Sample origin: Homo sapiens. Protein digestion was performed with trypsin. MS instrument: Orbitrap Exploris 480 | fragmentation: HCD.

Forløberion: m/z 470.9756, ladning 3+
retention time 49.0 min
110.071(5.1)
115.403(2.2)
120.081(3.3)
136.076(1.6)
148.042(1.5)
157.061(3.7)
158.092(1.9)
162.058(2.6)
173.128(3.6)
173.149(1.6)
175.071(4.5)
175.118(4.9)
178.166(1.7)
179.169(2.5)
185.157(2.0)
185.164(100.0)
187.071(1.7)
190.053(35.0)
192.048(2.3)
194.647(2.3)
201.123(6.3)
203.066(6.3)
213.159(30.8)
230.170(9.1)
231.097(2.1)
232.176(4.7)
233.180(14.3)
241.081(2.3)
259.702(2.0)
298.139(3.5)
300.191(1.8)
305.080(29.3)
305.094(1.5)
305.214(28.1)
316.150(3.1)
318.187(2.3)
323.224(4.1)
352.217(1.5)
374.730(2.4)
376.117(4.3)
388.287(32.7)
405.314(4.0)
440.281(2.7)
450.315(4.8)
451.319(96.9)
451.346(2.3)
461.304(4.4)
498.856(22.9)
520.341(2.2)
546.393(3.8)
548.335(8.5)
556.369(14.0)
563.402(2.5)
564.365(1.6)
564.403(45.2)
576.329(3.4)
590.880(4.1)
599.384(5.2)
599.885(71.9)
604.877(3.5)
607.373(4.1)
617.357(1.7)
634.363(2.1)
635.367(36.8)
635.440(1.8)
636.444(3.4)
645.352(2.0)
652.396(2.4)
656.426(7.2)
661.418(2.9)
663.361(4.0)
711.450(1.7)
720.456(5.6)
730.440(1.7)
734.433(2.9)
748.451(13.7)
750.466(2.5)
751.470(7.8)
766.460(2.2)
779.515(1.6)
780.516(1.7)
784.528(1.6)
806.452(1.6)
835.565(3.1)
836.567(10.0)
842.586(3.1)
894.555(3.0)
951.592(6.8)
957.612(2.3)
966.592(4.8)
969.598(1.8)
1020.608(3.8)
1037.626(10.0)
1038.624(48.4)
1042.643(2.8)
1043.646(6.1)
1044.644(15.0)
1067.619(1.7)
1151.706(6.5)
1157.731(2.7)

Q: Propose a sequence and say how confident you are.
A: VLSDK[TMTpro]LK[TMTpro]
Match probability: 99%
Alternatives: -

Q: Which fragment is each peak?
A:
| m/z | ion |
|---|---|
| 173.128 | LS-CO internal |
| 175.071 | SD-CO internal |
| 185.164 | a2 |
| 201.123 | LS internal |
| 203.066 | SD internal |
| 213.159 | b2 |
| 298.139 | LSD-H2O internal |
| 300.191 | b3 |
| 305.214 | intact tag |
| 316.150 | LSD internal |
| 451.319 | y1 |
| 498.856 | y3^2 |
| 520.341 | DK[TMTpro]-CO internal |
| 546.393 | y2-H2O |
| 548.335 | DK[TMTpro] internal |
| 556.369 | y4^2 |
| 564.403 | y2 |
| 590.880 | y5-H2O^2 |
| 599.885 | y5^2 |
| 617.357 | SDK[TMTpro]-H2O internal |
| 635.367 | SDK[TMTpro] internal |
| 656.426 | y6^2 |
| 661.418 | DK[TMTpro]L internal |
| 748.451 | LSDK[TMTpro] internal |

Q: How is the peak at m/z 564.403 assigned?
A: That peak, m/z 564.403, is y2: the last 2 residues (LK), charge 1+.

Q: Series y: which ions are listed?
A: y1, y2, y3, y4, y5 and y6.